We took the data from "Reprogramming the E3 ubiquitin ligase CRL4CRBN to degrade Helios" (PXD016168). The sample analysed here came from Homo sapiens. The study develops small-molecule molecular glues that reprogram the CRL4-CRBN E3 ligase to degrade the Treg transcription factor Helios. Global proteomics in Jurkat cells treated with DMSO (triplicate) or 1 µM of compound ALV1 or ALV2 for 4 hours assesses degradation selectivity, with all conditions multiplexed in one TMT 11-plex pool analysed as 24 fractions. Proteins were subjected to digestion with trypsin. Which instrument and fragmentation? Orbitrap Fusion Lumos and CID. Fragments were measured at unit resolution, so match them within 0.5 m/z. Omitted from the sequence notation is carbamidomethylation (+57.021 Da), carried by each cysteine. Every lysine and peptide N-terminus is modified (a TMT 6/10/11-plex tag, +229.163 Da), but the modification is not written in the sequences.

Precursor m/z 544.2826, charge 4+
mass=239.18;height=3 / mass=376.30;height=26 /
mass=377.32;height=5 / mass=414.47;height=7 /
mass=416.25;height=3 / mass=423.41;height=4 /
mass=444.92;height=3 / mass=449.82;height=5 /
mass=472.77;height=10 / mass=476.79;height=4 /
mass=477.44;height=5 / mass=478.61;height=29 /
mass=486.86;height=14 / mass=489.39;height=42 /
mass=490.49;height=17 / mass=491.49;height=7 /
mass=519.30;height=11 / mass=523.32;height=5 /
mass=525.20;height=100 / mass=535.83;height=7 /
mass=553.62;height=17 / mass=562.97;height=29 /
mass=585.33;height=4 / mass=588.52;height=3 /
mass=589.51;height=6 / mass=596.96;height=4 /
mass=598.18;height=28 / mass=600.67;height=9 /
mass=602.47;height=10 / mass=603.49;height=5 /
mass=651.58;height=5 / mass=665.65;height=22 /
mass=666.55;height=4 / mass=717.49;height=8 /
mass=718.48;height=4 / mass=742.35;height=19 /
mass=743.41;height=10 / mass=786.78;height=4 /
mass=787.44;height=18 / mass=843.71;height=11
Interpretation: HMEDTHPDHQDILK 99%
Modified residues: only the fixed ones; Calculated monoisotopic mass: 2173.0992 Da; Intensity explained: 75%; Bond coverage: 8 of 13; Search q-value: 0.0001; Protein: Rho guanine nucleotide exchange factor 6 (ARHGEF6, Q15052); Species: Homo sapiens; Precursor neutral mass: 2173.101 Da
Annotation: y(1) 376.30, y(1) M+1 377.32, y(5) 2+ 423.41, y(10) 3+ 478.61, b(10) 3+ 486.86, y(2) 489.39, y(2) M+1 490.49, b(11) 3+ 525.20, b(12) 3+ 562.97, b(8) 2+ 596.96, y(8) 2+ 598.18, b(13) 3+ 600.67, y(3) 602.47, b(9) 2+ 665.65, y(4) 717.49, y(4) M+1 718.48, b(4) 742.35, b(4) M+1 743.41, b(11) 2+ 786.78, b(12) 2+ 843.71